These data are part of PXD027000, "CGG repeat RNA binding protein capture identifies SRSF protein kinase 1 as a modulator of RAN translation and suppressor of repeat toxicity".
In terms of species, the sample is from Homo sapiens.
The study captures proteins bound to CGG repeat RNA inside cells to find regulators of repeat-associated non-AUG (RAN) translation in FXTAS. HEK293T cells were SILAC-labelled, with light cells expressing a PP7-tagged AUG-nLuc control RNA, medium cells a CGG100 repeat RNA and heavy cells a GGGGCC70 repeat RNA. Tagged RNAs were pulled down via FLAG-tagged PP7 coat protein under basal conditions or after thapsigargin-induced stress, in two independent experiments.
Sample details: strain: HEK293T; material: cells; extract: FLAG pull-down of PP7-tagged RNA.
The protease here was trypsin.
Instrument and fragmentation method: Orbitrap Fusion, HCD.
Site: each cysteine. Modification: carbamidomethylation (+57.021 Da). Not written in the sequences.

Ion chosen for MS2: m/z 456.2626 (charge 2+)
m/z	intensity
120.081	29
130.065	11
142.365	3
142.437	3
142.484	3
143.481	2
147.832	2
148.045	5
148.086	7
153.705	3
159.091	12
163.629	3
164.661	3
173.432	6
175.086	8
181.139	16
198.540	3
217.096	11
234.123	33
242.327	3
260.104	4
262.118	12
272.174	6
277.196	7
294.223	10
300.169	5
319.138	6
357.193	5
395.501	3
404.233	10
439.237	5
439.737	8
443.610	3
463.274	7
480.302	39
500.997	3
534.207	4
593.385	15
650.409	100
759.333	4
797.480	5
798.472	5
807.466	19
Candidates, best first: {"NFGIWLR[+6.0201]": "99%"}
Modified residues: a heavy SILAC label on R7
Explained intensity: 68%
Cleavages seen: 6 of 6
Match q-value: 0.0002
Source protein: Large ribosomal subunit protein eL20 (RPL18A, Q02543)
Location: 77-83
Assigned peaks:
181.139 y1+
294.223 y2+
480.302 y3+
593.385 y4+
650.409 y5+
797.480 y6+
262.118 b2+
319.138 b3+
277.196 y2-NH3+
463.274 y3-NH3+
234.123 a2+
272.174 internal IW-CO
300.169 internal IW
357.193 internal GIW
120.081 imm. F
159.091 imm. W